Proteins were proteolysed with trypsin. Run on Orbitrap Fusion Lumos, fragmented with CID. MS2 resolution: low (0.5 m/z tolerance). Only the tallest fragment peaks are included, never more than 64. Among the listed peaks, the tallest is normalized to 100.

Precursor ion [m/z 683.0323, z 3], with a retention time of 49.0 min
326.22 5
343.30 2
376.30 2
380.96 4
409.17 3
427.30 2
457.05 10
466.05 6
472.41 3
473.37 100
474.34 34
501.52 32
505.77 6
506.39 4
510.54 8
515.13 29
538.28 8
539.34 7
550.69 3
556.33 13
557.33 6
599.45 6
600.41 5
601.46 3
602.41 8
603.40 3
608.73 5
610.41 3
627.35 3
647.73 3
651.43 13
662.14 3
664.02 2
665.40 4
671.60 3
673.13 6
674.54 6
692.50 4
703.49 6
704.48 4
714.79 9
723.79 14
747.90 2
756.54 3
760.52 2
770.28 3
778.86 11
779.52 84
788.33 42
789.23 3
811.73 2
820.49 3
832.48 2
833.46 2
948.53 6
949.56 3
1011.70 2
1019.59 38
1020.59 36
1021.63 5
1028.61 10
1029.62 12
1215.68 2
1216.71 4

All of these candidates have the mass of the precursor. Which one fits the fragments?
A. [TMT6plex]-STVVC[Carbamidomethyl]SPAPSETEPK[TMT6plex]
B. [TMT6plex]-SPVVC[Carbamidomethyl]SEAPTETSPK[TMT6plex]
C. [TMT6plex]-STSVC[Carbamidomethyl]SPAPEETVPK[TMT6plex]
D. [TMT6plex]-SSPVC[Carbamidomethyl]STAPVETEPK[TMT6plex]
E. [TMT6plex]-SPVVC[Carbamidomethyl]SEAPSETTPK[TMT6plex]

D.

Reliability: 99%
Matched peaks: y2 = 473.37, y2 M+1 = 474.34, b8-H2O 2+ or b3 = 501.52, y7 2+ = 515.13, y3 = 602.41, y3 M+1 = 603.40, y4 = 703.49, b12 2+ = 723.79, b5 = 760.52, b13-H2O 2+ = 778.86, b13 2+ = 788.33, y5 = 832.48, b7 = 948.53, b7 M+1 = 949.56, b8 = 1019.59, y7 = 1028.61, b10 = 1215.68